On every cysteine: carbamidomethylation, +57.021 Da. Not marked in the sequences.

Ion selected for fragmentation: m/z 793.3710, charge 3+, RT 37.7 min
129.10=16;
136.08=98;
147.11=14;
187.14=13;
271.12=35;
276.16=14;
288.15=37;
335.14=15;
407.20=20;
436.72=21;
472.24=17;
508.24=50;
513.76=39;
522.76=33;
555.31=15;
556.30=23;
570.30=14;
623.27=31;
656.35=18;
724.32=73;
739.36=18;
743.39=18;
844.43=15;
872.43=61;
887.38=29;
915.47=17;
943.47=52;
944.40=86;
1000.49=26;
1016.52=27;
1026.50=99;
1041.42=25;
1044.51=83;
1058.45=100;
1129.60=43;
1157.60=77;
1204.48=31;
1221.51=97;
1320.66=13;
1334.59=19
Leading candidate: MRPGLTSEATLYNGYTDTMEK
ID confidence: confident, 99%
Other candidates: none found
Mods: none
Formula: C101H160N26O36S2
Monoisotopic mass: 2377.0930 Da
Share of listed intensity explained: 95%
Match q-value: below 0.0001
Residues the ladder does not order: M1-R2, P3-L5
Ion assignments: y9 1058.45, b10-H2O 1026.50, Y immonium 136.08, y10 1221.51, y8 944.40, b10 1044.51, b11 1157.60, y6 724.32, b8 872.43, b9 943.47, y4 508.24, a11 1129.60, b10-H2O^2 513.76, b2 288.15, b2-NH3 271.12, b10^2 522.76, y10-NH3 1204.48, y5 623.27, y7 887.38, a10 1016.52, y9-NH3 1041.42, b8^2 436.72, y3 407.20, y11 1334.59, b6 656.35, b7 743.39, b9^2 472.24, a9 915.47, y1-H2O 129.10, internal YNG 335.14, b5 555.31, a8 844.43, b11-H2O^2 570.30, y2 276.16, y1 147.11, b12 1320.66

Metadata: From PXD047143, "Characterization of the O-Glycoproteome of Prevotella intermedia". Species sampled: Prevotella intermedia ATCC 25611 = DSM 20706. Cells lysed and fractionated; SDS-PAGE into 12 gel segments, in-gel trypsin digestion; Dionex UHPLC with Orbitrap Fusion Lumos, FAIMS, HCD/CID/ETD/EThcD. Experimental condition: strain: ATCC 25611. Proteins were proteolysed with trypsin. Acquisition instrument: Orbitrap Fusion Lumos.